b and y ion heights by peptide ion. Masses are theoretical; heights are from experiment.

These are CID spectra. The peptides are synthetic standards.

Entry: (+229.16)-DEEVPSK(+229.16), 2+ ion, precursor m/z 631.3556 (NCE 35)
345.20 : 160 b1
376.28 : 150 y1
459.26 : 10 y6++
463.31 : 60 y2
474.24 : 210 b2
560.36 : 1000 y3
603.28 : 670 b3
659.43 : 300 y4
702.35 : 660 b4
788.47 : 160 y5
799.40 : 20 b5
886.44 : 40 b6
917.51 : 140 y6

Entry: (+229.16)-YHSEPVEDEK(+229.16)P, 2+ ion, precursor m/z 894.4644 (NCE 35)
393.23 : 100 b1
473.33 : 130 y2
530.29 : 100 b2
602.37 : 240 y3
617.32 : 100 b3
658.30 : 10 b9++
698.35 : 40 y10++
717.40 : 80 y4
746.37 : 360 b4
836.93 : 1000 b10++
843.42 : 20 b5
846.44 : 400 y5
942.49 : 40 b6
945.51 : 20 y6
1042.56 : 410 y7
1071.53 : 70 b7
1171.60 : 60 y8
1186.56 : 360 b8
1258.64 : 140 y9
1315.60 : 100 b9
1395.70 : 80 y10

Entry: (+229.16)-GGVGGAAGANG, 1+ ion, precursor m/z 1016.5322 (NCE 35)
344.21 : 120 b2
443.28 : 330 b3
500.30 : 230 b4
557.32 : 420 b5
574.26 : 20 y8
628.36 : 870 b6
699.40 : 820 b7
730.35 : 40 y10
756.42 : 710 b8
827.46 : 900 b9
941.50 : 1000 b10

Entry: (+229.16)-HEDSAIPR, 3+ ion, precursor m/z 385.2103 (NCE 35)
175.12 : 110 y1
184.12 : 50 b1++
193.13 : 20 y3++
248.64 : 150 b2++
272.17 : 600 y2
306.15 : 1000 b3++
349.67 : 420 b4++
367.23 : 490 b1
385.19 : 10 b5++
441.73 : 30 b6++
456.29 : 250 y4
496.27 : 60 b2
543.32 : 370 y5
611.30 : 40 b3
658.35 : 90 y6
698.33 : 20 b4
769.37 : 90 b5

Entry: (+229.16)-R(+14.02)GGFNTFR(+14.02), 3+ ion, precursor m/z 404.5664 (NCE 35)
189.13 : 680 y1
200.65 : 70 b1++
219.13 : 20 y3++
229.16 : 160 b2++
257.67 : 90 b3++
276.15 : 30 y4++
331.20 : 70 b4++
336.20 : 370 y2
349.68 : 50 y5++
378.20 : 50 y6++
388.22 : 550 b5++
400.29 : 10 b1
437.25 : 470 y3
438.75 : 1000 b6++
512.28 : 1000 b7++
514.33 : 20 b3
551.29 : 330 y4
661.40 : 20 b4
698.36 : 30 y5
755.38 : 70 y6
775.44 : 30 b5
812.40 : 50 y7
876.49 : 90 b6

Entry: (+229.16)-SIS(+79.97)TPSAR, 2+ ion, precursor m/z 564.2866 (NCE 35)
175.12 : 80 y1
246.16 : 30 y2
317.20 : 70 b1
333.19 : 20 y3
349.65 : 10 y6++
406.19 : 10 y7++
430.29 : 570 b2
531.29 : 1000 y5
597.28 : 30 b3
698.33 : 90 b4
811.37 : 20 y7
953.45 : 40 b7

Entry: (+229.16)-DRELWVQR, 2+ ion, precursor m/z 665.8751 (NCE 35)
303.18 : 20 y2
345.20 : 170 b1
402.25 : 30 y3
465.26 : 20 b5++
493.78 : 1000 y7++
501.30 : 100 b2
514.79 : 40 b6++
578.82 : 180 b7++
588.33 : 590 y4
630.34 : 110 b3
701.41 : 170 y5
743.42 : 30 b4
830.45 : 150 y6
929.50 : 40 b5
986.55 : 140 y7
1028.57 : 60 b6
1156.63 : 280 b7

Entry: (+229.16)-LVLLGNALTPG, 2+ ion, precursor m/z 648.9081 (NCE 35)
274.14 : 64 y3
555.41 : 32 b3
668.49 : 32 b4
839.56 : 32 b6
910.59 : 64 b7
1023.68 : 175 b8
1124.72 : 1000 b9